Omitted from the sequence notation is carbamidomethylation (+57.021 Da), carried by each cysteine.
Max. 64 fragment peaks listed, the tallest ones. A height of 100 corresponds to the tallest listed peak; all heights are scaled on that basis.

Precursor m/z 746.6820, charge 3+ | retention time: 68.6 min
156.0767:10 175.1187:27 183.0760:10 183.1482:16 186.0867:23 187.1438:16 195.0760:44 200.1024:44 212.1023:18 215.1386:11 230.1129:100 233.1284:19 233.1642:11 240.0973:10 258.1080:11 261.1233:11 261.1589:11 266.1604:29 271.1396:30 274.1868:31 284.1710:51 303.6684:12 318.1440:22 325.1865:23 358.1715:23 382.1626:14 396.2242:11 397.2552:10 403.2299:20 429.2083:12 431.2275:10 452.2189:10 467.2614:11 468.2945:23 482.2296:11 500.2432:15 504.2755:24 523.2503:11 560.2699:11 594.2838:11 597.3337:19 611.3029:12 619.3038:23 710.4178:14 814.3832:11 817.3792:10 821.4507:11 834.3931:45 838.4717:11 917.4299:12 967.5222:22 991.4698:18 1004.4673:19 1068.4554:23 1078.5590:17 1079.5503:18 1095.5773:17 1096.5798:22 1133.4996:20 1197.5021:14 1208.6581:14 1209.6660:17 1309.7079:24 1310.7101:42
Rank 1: GSPLNAAPYGIESM(+15.99)SQDTEVR
Reliability: 90%
Precursor mass error: -1.3 ppm | Explained intensity: 29% | Cleavages seen: 8 of 20 | Protein match: Tyrosine-protein phosphatase non-receptor type 1 (PTPN1, P18031) | Residues: 351-371 | Species: Homo sapiens | Precursor neutral mass: 2237.024 Da
Fragment ions: y1 (175.1187); y2 (274.1868); int PYG (318.1440); int PLN (325.1865); int PLNA (396.2242); y3 (403.2299); int PYGI (431.2275); int PLNAA (467.2614); y4 (504.2755); b6-NH3 (523.2503); int PYGIE (560.2699); b7-NH3 (594.2838); y5 (619.3038); y7 (834.3931); y8-CH4SO (917.4299); y9-CH4SO (1004.4673); y9 (1068.4554); y10-CH4SO (1133.4996); y10 (1197.5021)
Probable second peptide in the scan: TQQAAQANITLQEQIEAIHK (3+, m/z 745.73): b2 (230.1129); y2 (284.1710); b3 (358.1715); y3 (397.2552); b4 (429.2083); y4 (468.2945); b5 (500.2432); y5 (597.3337); y6 (710.4178); y7 (838.4717); y8 (967.5222); y9 (1095.5773); y10 (1208.6581); y11 (1309.7079)

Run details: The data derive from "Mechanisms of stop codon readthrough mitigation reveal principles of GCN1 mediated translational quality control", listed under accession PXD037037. Species listed for the study: Caenorhabditis elegans and Homo sapiens. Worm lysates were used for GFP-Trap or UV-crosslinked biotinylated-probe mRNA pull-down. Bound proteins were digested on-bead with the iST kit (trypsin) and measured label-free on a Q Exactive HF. Protease used: trypsin. Acquisition: HCD on Q Exactive HF.